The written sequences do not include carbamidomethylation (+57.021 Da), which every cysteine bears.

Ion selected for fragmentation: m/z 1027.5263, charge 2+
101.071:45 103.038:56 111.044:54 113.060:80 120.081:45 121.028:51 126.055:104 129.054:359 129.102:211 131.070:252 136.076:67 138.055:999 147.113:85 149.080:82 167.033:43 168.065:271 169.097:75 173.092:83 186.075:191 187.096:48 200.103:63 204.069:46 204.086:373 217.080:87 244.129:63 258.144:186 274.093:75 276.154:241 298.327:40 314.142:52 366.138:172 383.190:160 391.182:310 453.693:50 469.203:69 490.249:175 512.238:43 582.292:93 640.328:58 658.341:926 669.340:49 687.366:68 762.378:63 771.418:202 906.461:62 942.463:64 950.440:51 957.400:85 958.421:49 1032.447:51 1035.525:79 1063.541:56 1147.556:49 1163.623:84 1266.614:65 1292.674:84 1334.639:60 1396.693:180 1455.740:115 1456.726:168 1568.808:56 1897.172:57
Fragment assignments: imm(Q) 101.071, y1-H2O 129.102, imm(Y) 136.076, y1 147.113, b2 173.092, b3 244.129, y2-H2O 258.144, y2 276.154, internal PAVD 383.190, y3 391.182, b5-NH3 469.203, y4 490.249, internal PAVDE 512.238, b6-NH3 582.292, y6-H2O 640.328, y6 658.341, b7 762.378, y7 771.418, y9 1035.525, y10 1163.623, b11-NH3 1266.614, y11 1292.674, b12 1396.693, y12 1455.740, y13 1568.808
Proposed sequence: TAAQNLYEKTYLPAVDEK [99%]
PTMs: none | Chemical formula: C92H144N22O31 | Cleavages seen: 13 of 17 | Species: Homo sapiens | Measured neutral mass: 2053.038 Da | Residues whose order the peaks leave open: T1-A2, Q4-N5, T10-Y11, P13-A14

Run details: Derived from Homo sapiens. The sample: material: high density lipoprotein (HDL) particles; clinical group: chronic heart failure, NYHA class IIIb; fraction: SCX salt step 50 mM; method: 2D SCX/RP LC-MS/MS, Q Exactive. Protease for the digest: trypsin. The spectra were recorded with HCD fragmentation.